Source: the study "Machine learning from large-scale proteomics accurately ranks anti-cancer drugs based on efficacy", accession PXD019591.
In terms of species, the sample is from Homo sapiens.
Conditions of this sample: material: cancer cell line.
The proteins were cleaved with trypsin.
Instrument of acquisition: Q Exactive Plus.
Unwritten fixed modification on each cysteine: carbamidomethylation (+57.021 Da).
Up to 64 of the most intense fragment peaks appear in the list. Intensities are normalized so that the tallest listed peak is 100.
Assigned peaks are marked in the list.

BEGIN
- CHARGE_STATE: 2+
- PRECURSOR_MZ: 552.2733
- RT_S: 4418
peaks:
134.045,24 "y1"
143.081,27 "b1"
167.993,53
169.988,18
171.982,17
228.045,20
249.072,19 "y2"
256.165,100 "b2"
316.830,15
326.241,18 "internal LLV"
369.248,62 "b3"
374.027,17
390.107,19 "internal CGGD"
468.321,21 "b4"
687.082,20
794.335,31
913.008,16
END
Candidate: [+43.0058]-VLLVLCGGDD (90%)
Elemental formula: C46H78N12O17S; Matched intensity: 58%; Cleavages seen: 6 of 9; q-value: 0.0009; Protein match: Annexin A4 (ANXA4, P09525); Organism: Homo sapiens; Order not fixed by the main ion series: L5-G8